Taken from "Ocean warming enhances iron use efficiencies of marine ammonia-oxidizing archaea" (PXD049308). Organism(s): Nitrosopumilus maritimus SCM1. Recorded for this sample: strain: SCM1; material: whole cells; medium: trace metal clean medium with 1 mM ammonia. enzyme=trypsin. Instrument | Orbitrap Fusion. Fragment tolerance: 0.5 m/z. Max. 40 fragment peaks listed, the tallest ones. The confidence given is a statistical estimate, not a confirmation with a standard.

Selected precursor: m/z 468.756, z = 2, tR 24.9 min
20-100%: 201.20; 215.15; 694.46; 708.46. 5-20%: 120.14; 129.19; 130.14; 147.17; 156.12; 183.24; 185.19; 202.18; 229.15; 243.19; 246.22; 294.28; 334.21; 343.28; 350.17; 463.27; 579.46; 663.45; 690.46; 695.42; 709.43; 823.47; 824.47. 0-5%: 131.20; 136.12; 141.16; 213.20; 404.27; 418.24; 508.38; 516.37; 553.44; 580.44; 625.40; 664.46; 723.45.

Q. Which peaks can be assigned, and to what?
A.
imm F	120.14
y1-18	129.19
y1	147.17
a2	215.15
b2	243.19
y2	294.28
y4	508.38
b6-18	625.40
y6	694.46
y6 13C	695.42
y7	823.47
y7 13C	824.47

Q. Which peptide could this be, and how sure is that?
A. LEADTLFK
Certainty: confident
Lower-ranked matches: none in contention